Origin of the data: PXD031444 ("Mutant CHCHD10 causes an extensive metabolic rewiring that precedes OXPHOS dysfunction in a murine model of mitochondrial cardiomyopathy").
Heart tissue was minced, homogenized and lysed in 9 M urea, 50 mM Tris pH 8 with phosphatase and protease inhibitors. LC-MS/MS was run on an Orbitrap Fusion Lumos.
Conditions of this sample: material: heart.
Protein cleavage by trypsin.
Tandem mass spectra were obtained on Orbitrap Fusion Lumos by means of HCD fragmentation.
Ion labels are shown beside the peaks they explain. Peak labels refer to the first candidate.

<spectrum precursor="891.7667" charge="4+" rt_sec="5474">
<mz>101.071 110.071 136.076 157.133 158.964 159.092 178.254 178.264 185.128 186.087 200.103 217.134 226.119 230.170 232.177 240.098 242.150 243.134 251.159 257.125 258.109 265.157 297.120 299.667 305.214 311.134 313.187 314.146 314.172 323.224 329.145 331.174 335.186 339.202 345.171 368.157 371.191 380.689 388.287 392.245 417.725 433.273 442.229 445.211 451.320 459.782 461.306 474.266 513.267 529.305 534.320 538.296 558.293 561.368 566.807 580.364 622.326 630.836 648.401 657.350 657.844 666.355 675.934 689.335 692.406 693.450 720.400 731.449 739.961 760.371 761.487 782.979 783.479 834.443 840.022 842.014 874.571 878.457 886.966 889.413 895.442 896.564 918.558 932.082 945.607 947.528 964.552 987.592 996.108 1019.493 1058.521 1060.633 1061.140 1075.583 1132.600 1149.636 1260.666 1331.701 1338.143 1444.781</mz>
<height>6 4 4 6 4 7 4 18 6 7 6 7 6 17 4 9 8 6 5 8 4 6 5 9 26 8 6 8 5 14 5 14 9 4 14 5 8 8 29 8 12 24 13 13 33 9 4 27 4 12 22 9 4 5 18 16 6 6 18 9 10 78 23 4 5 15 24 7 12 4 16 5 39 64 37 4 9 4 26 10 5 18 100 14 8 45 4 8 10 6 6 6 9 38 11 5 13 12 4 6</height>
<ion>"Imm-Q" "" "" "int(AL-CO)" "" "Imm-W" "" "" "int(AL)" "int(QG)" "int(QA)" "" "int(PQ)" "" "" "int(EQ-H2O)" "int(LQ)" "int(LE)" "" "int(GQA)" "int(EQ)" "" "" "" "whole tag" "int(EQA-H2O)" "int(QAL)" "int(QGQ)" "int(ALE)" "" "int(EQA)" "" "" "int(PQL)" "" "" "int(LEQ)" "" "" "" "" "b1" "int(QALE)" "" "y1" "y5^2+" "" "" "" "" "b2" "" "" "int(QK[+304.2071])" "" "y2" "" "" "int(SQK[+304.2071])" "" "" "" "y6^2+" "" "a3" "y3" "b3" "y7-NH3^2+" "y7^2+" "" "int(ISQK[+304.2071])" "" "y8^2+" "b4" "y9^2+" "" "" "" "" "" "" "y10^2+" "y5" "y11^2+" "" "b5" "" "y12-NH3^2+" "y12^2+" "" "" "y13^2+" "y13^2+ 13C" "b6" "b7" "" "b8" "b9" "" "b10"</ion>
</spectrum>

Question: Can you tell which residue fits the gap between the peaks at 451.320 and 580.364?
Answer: The gap is 129.044, which matches glutamate (E), residue mass 129.043.

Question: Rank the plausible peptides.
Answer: [+304.2071]-QTWNLQGQALEQAIISQK[+304.2071]PQLEK[+304.2071]
Assignment confidence: near certain, 99%

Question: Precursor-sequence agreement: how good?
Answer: The mass error is +2.4 ppm, as the calculated m/z is 891.7646.

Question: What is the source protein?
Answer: Tyrosine-protein kinase SYK (Syk, P48025), residues 133 to 155.